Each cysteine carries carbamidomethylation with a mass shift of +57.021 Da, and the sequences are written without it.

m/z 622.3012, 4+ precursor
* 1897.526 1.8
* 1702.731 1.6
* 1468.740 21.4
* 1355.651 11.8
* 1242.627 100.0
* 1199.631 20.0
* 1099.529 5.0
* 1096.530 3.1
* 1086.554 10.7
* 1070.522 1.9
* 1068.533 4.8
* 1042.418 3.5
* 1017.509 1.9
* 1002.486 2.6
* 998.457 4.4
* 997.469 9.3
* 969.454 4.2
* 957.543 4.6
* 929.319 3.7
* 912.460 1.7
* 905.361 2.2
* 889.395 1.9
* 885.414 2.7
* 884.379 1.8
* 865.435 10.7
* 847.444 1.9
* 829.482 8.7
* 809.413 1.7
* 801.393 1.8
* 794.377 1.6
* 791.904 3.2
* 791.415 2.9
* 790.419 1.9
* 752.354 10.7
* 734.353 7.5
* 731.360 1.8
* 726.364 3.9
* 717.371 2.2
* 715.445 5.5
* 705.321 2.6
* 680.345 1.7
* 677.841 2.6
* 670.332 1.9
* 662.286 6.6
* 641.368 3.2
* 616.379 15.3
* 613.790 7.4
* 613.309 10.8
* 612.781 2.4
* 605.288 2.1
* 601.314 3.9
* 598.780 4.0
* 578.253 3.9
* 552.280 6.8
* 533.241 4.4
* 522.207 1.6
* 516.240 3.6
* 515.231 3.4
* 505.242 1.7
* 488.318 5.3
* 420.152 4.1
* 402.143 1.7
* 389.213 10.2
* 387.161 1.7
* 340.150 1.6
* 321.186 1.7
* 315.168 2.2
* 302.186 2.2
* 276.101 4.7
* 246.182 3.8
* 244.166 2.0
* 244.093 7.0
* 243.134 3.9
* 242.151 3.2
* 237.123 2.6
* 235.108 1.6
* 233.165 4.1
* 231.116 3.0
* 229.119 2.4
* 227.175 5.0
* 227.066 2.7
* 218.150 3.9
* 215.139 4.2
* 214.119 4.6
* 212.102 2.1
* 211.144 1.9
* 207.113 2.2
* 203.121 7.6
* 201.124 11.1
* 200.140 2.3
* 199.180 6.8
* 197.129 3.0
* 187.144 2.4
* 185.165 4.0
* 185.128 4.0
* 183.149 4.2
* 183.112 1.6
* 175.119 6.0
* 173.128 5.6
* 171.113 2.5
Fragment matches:
218.150: y2
389.213: y4
552.280: y5
889.395: y8
1002.486: y9
1099.529: y10
1355.651: y13
1468.740: y14
791.415: y15++
276.101: b2
420.152: b4
533.241: b5
662.286: b6
905.361: b8
200.140: y2-H2O
201.124: y2-NH3
315.168: y3-NH3
598.780: y11-NH3++
726.364: y14-NH3++
1068.533: y20-H2O++
212.102: b2-CH4SO
402.143: b4-H2O
515.231: b5-H2O
505.242: a5
Top candidate: M[Oxidation]QGSLEDQIIAANPLLEAYGNAK plus an aluminium ion in place of three protons (+23.958 Da), site not determined
Confidence: 0.90

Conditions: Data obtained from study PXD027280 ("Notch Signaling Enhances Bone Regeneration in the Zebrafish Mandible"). The sample was obtained from Danio rerio. The study asks how Notch signaling affects bone regeneration after mandibular injury in zebrafish, using pharmacological Notch inhibition and conditional transgenic Notch stimulation. Proteomics of the regenerating mandible tissue was used to examine how Notch shapes the metabolic landscape of the callus. Sample conditions: material: regenerating mandible tissue. Digestion protease: trypsin. These spectra were measured on Q Exactive HF. Where isotope peaks gave a fragment's charge, it was converted to its singly charged m/z.